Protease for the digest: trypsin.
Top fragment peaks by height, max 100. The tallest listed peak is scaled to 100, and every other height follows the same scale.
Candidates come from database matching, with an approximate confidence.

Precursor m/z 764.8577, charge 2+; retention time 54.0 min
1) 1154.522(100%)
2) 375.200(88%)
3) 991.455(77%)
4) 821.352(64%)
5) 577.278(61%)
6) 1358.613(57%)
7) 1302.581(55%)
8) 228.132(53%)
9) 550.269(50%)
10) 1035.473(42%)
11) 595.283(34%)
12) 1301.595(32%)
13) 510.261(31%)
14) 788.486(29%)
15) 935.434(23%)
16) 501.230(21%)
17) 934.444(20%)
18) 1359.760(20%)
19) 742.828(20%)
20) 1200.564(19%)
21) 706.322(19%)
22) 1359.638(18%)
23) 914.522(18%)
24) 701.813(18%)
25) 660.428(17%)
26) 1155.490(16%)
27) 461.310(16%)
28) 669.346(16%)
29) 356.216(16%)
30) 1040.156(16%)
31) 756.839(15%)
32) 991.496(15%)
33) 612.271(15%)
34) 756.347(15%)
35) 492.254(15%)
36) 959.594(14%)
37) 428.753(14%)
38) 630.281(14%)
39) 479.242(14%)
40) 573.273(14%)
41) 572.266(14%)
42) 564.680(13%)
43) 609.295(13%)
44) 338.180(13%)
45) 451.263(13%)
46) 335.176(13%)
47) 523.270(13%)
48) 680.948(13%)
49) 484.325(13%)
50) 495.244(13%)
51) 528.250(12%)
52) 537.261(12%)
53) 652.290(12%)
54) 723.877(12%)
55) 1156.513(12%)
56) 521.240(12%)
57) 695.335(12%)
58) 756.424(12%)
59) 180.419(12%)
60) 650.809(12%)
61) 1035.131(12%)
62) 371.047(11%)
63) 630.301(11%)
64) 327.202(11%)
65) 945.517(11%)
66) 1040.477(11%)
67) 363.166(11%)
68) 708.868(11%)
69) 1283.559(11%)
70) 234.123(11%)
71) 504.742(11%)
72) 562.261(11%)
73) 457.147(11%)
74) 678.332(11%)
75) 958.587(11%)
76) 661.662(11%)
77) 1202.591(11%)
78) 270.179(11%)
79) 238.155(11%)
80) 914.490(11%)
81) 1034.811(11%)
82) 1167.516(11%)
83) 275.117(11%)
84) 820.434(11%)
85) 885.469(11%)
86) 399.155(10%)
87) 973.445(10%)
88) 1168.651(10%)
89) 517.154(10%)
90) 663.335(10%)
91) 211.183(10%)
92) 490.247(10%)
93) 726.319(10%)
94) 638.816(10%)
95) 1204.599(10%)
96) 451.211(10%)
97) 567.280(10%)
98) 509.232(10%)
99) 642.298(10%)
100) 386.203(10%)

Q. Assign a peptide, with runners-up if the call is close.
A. {"[+57.0215]-LGFYGLDESDLDK": 0.85}

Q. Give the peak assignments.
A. 228.13 (b2), 375.20 (b3), 490.25 (y4), 577.28 (y5), 595.28 (b5), 642.30 (y11-H2O++), 706.32 (y6), 756.35 (precursor-NH3++), 821.35 (y7), 934.44 (y8), 973.45 (y9-H2O), 991.46 (y9), 1154.52 (b10), 1283.56 (y11-H2O), 1301.60 (y11), 1358.61 (y12)

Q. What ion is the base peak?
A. Ion b10 is the peak at m/z 1154.522: the first 10 residues (LGFYGLDESD), charge 1+.

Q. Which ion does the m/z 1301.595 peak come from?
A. mz=1301.595; ion=y11; description=the last 11 residues (FYGLDESDLDK), charge 1+

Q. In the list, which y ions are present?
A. y4, y5, y6, y7, y8, y9, y11 and y12.